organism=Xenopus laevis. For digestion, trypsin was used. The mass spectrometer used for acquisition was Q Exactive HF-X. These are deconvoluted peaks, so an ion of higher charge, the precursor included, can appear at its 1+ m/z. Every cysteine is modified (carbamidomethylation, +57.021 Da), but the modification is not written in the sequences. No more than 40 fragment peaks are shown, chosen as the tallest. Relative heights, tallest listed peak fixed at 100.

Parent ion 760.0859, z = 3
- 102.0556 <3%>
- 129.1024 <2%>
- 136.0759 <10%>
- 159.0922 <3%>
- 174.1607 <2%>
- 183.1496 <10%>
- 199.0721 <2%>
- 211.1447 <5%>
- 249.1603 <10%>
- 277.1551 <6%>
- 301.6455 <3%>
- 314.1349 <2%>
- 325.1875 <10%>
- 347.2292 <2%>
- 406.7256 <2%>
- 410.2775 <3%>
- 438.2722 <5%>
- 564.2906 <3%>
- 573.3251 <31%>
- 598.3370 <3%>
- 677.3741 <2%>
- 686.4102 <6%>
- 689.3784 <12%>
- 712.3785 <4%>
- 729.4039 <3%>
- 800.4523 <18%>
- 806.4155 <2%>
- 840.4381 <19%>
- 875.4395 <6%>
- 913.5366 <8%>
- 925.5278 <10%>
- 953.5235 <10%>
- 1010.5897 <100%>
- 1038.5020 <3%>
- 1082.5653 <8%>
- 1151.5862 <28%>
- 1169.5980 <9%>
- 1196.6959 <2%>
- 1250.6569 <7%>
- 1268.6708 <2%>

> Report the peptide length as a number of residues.
The peptide is 20 residues long.

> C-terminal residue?
It is lysine (K).

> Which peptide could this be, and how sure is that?
LYLAHNQLESVPLNLPESLK (confidence 0.99)

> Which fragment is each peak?
mz,ion
1010.5897,y9
573.3251,y5
1151.5862,b10-H2O
840.4381,b7
800.4523,y7
325.1875,internal-PLN
925.5278,a8
183.1496,internal-PL-CO
953.5235,b8
136.0759,Y immonium
249.1603,a2
1169.5980,b10
913.5366,y8
1082.5653,b9
1250.6569,b11-H2O
686.4102,y6
277.1551,b2
438.2722,internal-PLNL
211.1447,internal-PL
712.3785,b6
598.3370,b5
102.0556,E immonium
129.1024,y1-H2O
1196.6959,y11
347.2292,y3
314.1349,internal-PES
1268.6708,b11

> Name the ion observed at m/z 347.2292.
The peak at m/z 347.2292 is the ion y3, which here means the last 3 residues (SLK), charge 1+.